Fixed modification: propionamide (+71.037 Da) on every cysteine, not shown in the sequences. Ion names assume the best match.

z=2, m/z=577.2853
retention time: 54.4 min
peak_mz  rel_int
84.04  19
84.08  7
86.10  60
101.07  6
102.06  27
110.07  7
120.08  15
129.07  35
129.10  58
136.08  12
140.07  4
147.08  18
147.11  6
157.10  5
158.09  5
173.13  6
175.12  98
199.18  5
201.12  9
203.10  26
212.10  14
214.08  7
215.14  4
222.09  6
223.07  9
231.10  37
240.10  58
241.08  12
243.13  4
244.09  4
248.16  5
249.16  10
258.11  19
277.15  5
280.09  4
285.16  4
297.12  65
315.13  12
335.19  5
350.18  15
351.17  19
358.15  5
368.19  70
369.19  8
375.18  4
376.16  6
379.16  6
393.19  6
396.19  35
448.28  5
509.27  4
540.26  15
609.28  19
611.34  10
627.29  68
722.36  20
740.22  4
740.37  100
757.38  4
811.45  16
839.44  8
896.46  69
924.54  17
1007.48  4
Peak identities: y(1) +R 175.12 | y(2) +W(diox) 393.19 | y(3) +F 540.26 | y(4) +S 627.29 | y(5) +L 740.37 | y(6) +V 839.44 | y(7) +G 896.46 | b(2) +EQ 258.11 | b(3) +G 315.13 | y(1)-NH3 158.09 | y(2)-H2O 375.18 | y(2)-NH3 376.16 | y(4)-H2O 609.28 | y(5)-H2O 722.36 | b(2)-H2O 240.10 | b(2)-NH3 241.08 | b(3)-H2O 297.12 | b(4)-H2O 396.19 | b(5)-H2O 509.27 | a(1) 102.06 | GV-CO internal 129.10 | GV internal 157.10 | LS-CO internal 173.13 | LS internal 201.12 | QGV internal 285.16 | Imm-E-H2O 84.04 | Imm-L/I 86.10 | Imm-Q 101.07 | Imm-F 120.08
Candidate: EQGVLSFW(diox)R, 0.90
Chemical formula: C52H76N14O16 | Calculated mass: 1152.5564 Da | Precursor mass error: -0.3 ppm | Intensity explained: 67% | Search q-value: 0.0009 | Residues the ladder does not order: E1-Q2

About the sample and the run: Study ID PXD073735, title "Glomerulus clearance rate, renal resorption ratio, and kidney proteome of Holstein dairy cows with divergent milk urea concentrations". Organism(s): Bos taurus. Experimental condition: strain: German Holstein; material: kidney cortex and medulla; medium: total mixed ration, 15% crude protein. The proteins were cleaved with trypsin. Which instrument? Q Exactive HF.